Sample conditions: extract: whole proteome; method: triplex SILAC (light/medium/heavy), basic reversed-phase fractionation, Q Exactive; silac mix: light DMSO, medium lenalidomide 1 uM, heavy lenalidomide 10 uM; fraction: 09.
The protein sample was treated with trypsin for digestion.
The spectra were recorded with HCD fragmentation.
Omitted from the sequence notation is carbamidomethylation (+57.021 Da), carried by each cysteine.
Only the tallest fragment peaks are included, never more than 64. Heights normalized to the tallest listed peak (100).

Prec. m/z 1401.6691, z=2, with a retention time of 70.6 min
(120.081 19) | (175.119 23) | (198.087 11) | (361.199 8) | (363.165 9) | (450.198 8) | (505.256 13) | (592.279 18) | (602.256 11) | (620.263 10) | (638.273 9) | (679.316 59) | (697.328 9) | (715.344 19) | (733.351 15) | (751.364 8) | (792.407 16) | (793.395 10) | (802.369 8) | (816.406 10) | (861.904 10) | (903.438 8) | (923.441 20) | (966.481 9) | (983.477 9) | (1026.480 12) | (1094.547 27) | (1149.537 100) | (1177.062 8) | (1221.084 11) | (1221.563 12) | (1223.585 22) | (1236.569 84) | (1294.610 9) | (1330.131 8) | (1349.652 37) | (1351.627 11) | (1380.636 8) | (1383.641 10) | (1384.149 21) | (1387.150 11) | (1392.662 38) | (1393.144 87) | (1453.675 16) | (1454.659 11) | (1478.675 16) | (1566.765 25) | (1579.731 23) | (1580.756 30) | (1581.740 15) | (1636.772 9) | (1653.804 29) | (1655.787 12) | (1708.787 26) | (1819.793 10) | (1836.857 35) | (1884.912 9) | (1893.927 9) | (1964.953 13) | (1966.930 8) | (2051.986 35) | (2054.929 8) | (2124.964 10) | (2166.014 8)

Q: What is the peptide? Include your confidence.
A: GSAFSTSISKQETELSPEMISSGSWR, 0.99

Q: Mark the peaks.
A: 120.08: immonium F, 175.12: y1, 198.09: b3-H2O, 361.20: y2, 363.17: b4, 450.20: b5, 505.26: y4, 592.28: y5, 620.26: b7-H2O, 638.27: b7, 679.32: y6, 733.35: b8-H2O, 751.36: b8, 792.41: y7, 923.44: y8, 966.48: b10, 1026.48: y18++, 1094.55: b11, 1149.54: y10, 1177.06: y21++, 1221.56: b24++, 1223.59: b12, 1236.57: y11, 1349.65: y12, 1392.66: precursor-H2O++, 1393.14: precursor-NH3++, 1453.68: b14, 1478.68: y13, 1566.77: b15, 1579.73: y14, 1636.77: b16-NH3, 1653.80: b16, 1708.79: y15, 1819.79: y16-NH3, 1836.86: y16, 1964.95: y17, 2051.99: y18